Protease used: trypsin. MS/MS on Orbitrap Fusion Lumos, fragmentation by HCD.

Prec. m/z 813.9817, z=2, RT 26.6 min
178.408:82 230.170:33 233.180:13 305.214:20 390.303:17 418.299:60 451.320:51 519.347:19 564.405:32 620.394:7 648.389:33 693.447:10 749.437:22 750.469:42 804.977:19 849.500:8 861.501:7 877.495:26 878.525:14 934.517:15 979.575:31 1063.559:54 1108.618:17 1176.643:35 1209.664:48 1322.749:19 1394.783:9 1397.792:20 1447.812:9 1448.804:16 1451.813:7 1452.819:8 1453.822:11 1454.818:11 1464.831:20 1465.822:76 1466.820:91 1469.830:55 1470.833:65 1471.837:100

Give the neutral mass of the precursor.
With 1.00728 as the proton mass, (m/z − 1.00728) × 2 = 1625.949 Da.

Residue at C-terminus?
Lysine, symbol K.

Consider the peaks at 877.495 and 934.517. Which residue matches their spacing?
Observed difference: 57.022. Matching residue: glycine (G). Residue mass: 57.021.

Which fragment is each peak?
451.320: y1 +K[+304.2071], 564.405: y2 +L, 693.447: y3 +E, 750.469: y4 +G, 878.525: y5 +Q, 979.575: y6 +T, 1108.618: y7 +E, 1209.664: y8 +T, 418.299: b1 +[+304.2071]-L, 519.347: b2 +T, 648.389: b3 +E, 749.437: b4 +T, 877.495: b5 +Q, 934.517: b6 +G, 1063.559: b7 +E, 1176.643: b8 +L, 861.501: y5-NH3, 390.303: a1, 620.394: a3, 849.500: a5, 804.977: precursor-H2O²⁺, 305.214: whole tag

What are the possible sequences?
[+304.2071]-LTETQGELK[+304.2071]
Reliability: almost certain
Other contenders: none

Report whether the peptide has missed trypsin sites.
No site was missed.

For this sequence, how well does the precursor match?
With a calculated m/z of 813.9815, the error comes to +0.2 ppm.

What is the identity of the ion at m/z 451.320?
It is y1 at m/z 451.320: the last residue (K), charge 1+.

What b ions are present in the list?
b1, b2, b3, b4, b5, b6, b7 and b8.